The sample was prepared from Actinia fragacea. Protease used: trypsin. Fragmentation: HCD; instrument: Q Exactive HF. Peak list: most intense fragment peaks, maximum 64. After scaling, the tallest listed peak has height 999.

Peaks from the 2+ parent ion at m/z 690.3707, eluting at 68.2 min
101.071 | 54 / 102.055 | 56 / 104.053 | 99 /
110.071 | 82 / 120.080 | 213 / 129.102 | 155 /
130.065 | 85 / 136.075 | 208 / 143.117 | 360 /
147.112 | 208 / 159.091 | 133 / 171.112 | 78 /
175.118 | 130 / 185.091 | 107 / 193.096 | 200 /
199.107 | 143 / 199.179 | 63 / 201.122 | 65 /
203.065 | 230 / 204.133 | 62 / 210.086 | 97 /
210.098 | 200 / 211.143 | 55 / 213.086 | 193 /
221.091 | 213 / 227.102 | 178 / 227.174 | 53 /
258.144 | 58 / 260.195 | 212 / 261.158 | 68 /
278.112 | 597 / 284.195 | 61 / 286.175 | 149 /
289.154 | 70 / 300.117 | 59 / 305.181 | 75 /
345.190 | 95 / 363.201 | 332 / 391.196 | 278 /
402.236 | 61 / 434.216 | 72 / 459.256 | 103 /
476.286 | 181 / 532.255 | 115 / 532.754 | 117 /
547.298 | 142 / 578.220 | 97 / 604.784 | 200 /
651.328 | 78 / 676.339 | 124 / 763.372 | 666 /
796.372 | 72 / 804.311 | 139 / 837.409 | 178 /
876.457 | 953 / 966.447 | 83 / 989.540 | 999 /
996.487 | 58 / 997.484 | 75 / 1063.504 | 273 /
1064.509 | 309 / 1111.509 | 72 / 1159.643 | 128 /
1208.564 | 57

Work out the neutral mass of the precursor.
(m/z − 1.00728) × 2 = 1378.727 Da.

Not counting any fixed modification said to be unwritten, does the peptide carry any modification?
Modified: yes (carbamidomethylation on C11).

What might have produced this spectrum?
{"GYGIILSELVC[Carbamidomethyl]R": "99%"}

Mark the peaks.
175.118 -> y1, 434.216 -> y3, 547.298 -> y4, 676.339 -> y5, 763.372 -> y6, 876.457 -> y7, 989.540 -> y8, 1159.643 -> y10, 221.091 -> b2, 278.112 -> b3, 391.196 -> b4, 193.096 -> a2, 363.201 -> a4, 143.117 -> internal GI-CO, 171.112 -> internal GI, 199.179 -> internal II-CO, 201.122 -> internal LS, 227.174 -> internal II, 284.195 -> internal GII, 102.055 -> imm. E, 136.075 -> imm. Y

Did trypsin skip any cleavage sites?
No.

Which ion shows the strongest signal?
The ion at m/z 989.540 is y8, corresponding to the last 8 residues (ILSELVCR), charge 1+.